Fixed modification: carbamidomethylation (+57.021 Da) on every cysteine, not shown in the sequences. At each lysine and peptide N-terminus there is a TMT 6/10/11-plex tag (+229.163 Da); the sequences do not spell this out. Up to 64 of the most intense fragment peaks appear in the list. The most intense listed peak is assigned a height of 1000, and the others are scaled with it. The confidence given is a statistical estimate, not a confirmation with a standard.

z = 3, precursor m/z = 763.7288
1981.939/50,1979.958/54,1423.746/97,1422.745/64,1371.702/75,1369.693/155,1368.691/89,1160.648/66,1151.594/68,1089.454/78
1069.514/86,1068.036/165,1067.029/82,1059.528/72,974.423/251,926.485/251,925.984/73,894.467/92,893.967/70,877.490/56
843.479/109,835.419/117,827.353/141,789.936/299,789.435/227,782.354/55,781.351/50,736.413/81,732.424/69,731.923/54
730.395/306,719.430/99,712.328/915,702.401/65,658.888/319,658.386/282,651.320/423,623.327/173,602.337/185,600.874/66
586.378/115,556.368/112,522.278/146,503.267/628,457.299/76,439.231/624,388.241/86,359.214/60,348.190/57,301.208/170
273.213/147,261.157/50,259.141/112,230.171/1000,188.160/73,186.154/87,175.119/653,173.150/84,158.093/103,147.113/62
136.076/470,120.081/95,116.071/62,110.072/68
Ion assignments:
| m/z | ion |
|---|---|
| 175.119 | y1 +R |
| 439.231 | y3 +YT |
| 712.328 | y6 +GTD |
| 827.353 | y7 +N[Deamidated] |
| 974.423 | y8 +F |
| 1089.454 | y9 +D |
| 893.967 | y13(2+) |
| 301.208 | b1 +A |
| 388.241 | b2 +S |
| 503.267 | b3 +D |
| 602.337 | b4 +V |
| 730.395 | b5 +Q |
| 843.479 | b6 +I |
| 600.874 | b7(2+) +K |
| 658.386 | b8(2+) +D |
| 731.923 | b9(2+) +F |
| 789.435 | b10(2+) +N[Deamidated] |
| 925.984 | b13(2+) +GTD |
| 158.093 | y1-NH3 |
| 259.141 | y2-NH3 |
| 835.419 | y12-H2O(2+) |
| 273.213 | a1 |
| 702.401 | a5 |
| 586.378 | int IKD |
| 120.081 | Imm-F |
| 136.076 | Imm-Y |
| 230.171 | cleaved tag |
| 658.888 | b8(2+)+i |
| 732.424 | b9(2+)+i |
| 789.936 | b10(2+)+i |
| 894.467 | y13(2+)+i |
Proposed sequence: ASDVQIKDFN[Deamidated]GTDYTR
How sure: 0.99
Elemental formula: C94[13C]8H159N23[15N]2O34
Bonds covered: 12 of 15
From protein: DNA topoisomerase 2 (Top2, P15348)
Location: 182-197
Species: Drosophila melanogaster
Precursor neutral mass: 2288.165 Da

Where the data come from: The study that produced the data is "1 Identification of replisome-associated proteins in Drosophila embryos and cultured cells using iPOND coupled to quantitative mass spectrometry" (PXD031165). The sample analysed here came from Drosophila melanogaster. The sample: extract: iPOND streptavidin pull-down of EdU-labelled nascent chromatin; multiplexed conditions: EdU pulse and thymidine chase replicates. Enzymatic digestion was performed using trypsin. The technique used to fragment the peptides was HCD.